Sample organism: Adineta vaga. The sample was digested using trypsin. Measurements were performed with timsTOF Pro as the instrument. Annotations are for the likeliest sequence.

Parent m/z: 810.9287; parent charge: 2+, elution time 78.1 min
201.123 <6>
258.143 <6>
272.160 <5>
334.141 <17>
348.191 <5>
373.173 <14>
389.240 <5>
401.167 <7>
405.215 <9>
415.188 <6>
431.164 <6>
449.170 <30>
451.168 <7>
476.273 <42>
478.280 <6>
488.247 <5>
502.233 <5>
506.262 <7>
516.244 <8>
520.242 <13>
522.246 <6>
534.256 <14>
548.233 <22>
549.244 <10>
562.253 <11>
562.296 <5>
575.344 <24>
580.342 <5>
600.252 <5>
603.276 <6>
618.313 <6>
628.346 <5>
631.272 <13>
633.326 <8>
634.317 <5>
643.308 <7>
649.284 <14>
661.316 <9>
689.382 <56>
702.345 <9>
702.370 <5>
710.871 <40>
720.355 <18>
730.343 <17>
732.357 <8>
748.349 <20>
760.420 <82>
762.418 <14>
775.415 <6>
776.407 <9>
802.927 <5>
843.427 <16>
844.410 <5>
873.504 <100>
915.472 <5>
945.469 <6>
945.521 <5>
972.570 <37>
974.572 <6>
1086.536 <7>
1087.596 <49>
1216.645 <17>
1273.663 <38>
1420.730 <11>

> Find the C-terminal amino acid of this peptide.
Lysine, K.

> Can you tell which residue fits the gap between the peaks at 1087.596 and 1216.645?
The gap amounts to 129.049; the matching residue is glutamate (E) at residue mass 129.043.

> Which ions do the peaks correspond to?
m/z 389.240: y3 +IEK
m/z 476.273: y4 +S
m/z 575.344: y5 +V
m/z 689.382: y6 +N
m/z 760.420: y7 +A
m/z 873.504: y8 +L
m/z 972.570: y9 +V
m/z 1087.596: y10 +D
m/z 1216.645: y11 +E
m/z 1273.663: y12 +G
m/z 1420.730: y13 +F
m/z 710.871: y13 2+
m/z 201.123: b2 +SI
m/z 348.191: b3 +F
m/z 405.215: b4 +G
m/z 534.256: b5 +E
m/z 649.284: b6 +D
m/z 748.349: b7 +V
m/z 258.143: y2-H2O
m/z 478.280: y9-NH3 2+
m/z 516.244: b5-H2O
m/z 631.272: b6-H2O
m/z 730.343: b7-H2O
m/z 843.427: b8-H2O
m/z 506.262: a5
m/z 720.355: a7
m/z 334.141: internal FGE
m/z 401.167: internal GEDV
m/z 449.170: internal FGED

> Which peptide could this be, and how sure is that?
SIFGEDVLANVSIEK
Reliability: 99%
Alternatives: none found

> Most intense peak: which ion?
m/z 873.504 is due to y8, that is, the last 8 residues (LANVSIEK), charge 1+.